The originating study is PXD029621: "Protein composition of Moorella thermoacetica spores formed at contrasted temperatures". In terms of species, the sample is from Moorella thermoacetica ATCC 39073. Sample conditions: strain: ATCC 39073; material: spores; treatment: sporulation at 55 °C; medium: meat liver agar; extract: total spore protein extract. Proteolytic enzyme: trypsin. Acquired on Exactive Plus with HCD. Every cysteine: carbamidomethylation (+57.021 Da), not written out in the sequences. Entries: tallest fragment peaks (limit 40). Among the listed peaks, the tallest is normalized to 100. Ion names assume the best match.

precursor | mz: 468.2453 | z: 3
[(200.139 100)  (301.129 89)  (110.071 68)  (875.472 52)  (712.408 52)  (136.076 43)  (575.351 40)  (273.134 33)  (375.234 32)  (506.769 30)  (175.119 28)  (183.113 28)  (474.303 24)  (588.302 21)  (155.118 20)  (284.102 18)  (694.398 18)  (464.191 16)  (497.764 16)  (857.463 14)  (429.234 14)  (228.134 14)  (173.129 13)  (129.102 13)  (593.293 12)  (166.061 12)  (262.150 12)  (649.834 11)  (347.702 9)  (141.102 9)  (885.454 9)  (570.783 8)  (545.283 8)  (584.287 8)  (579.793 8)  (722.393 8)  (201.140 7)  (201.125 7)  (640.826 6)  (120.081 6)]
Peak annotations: {"175.12": "y(1)", "262.15": "y(2)", "375.23": "y(3)", "474.30": "y(4)", "575.35": "y(5)", "712.41": "y(6)", "875.47": "y(7)", "506.77": "y(8)²⁺", "588.30": "y(9)²⁺", "228.13": "b(2)", "694.40": "y(6)-H2O", "347.70": "y(6)-H2O²⁺", "857.46": "y(7)-H2O", "429.23": "y(7)-H2O²⁺", "497.76": "y(8)-H2O²⁺", "579.79": "y(9)-NH3²⁺", "200.14": "a(2)", "173.13": "int. TV-CO", "183.11": "int. TV-H2O", "201.13": "int. TV", "273.13": "int. YH-CO", "301.13": "int. YH", "464.19": "int. YHY", "110.07": "imm. H", "136.08": "imm. Y", "201.14": "a(2) 13C"}
Ranked matches:
  NLYHYHTVISR, probability 0.99
Modified residues: none; Elemental formula: C64H95N19O17; Theoretical neutral mass: 1401.7153 Da; Share of listed intensity explained: 84%; Bond coverage: 9 of 10; Order not shown by the fragments: N1-L2